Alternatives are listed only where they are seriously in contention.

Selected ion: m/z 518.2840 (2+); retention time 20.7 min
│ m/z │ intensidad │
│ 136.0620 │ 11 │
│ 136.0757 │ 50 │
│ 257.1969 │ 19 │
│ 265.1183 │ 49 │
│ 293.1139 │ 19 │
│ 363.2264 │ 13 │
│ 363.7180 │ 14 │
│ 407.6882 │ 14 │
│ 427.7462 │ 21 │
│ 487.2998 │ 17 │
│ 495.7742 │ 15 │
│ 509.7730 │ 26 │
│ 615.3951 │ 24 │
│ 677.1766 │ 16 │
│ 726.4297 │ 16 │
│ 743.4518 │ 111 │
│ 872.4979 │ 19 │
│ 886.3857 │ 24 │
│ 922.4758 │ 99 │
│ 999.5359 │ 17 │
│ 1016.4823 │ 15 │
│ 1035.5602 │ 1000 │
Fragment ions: 1035.5602 [prec], 743.4518 [y6], 136.0757 [immonium Y], 265.1183 [a2], 509.7730 [prec-17(2+)], 615.3951 [y5], 427.7462 [y7-18(2+)], 872.4979 [y7], 293.1139 [b2], 487.2998 [y4], 726.4297 [y6-17], 363.7180 [y6-17(2+)]
Possible identities: {"YEQKRAQL": "firm"}
Molecular formula: C45H74N14O14
Monoisotopic mass: 1034.5509 Da
Precursor error: +2.5 ppm
Matched intensity: 85%
Bonds covered: 4 of 7
From protein: WW domain-binding protein 11 (WBP11, Q9Y2W2)
Position in protein: 114-121
Organism: Homo sapiens
Measured neutral mass: 1034.553 Da
Stretches of unproven order: R5-L8

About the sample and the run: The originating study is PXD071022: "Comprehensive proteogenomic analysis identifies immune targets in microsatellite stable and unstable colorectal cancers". The analysed material came from Homo sapiens. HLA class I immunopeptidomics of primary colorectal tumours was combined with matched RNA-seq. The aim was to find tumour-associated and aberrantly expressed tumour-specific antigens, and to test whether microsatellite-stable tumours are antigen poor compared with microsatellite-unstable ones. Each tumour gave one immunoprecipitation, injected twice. Recorded for this sample: material: primary tumor tissue (large intestine); clinical group: colorectal adenocarcinoma; extract: HLA class I peptides (W6/32 immunoprecipitation). Protease: none. The instrument was Orbitrap Ascend.